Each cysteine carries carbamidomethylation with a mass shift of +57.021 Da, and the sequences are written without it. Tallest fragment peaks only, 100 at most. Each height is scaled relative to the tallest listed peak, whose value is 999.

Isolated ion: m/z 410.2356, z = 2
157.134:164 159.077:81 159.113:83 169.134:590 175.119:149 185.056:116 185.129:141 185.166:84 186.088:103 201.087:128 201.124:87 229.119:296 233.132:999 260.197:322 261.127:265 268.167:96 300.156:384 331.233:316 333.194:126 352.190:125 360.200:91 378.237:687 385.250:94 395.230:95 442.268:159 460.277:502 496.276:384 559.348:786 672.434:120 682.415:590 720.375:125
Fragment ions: 260.197 = y2 | 331.233 = y3 | 460.277 = y4 | 559.348 = y5 | 672.434 = y6 | 261.127 = b2 | 360.200 = b3 | 442.268 = y4-H2O | 496.276 = b5-CH4SO | 233.132 = a2 | 378.237 = precursor-CH4SO++ | 157.134 = internal-AL-CO | 185.129 = internal-AL | 201.087 = internal-EA | 201.124 = internal-VE-CO | 229.119 = internal-VE | 300.156 = internal-VEA
Top hit: M(+15.99)LVEALK
Est. probability: 50%
Could also be: M(+15.99)IVEAIK (confidence 50%)
I/L variants: identical fragment masses.

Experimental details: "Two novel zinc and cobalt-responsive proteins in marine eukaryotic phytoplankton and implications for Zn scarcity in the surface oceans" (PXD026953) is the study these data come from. Conditions of this sample: organism: Thalassiosira pseudonana; strain: CCMP1335; material: whole cells; treatment: cobalt added (no zinc); time: log phase; medium: EDTA-buffered trace metal seawater medium. Peptides were produced with trypsin as the protease. Instrument of acquisition: Q Exactive.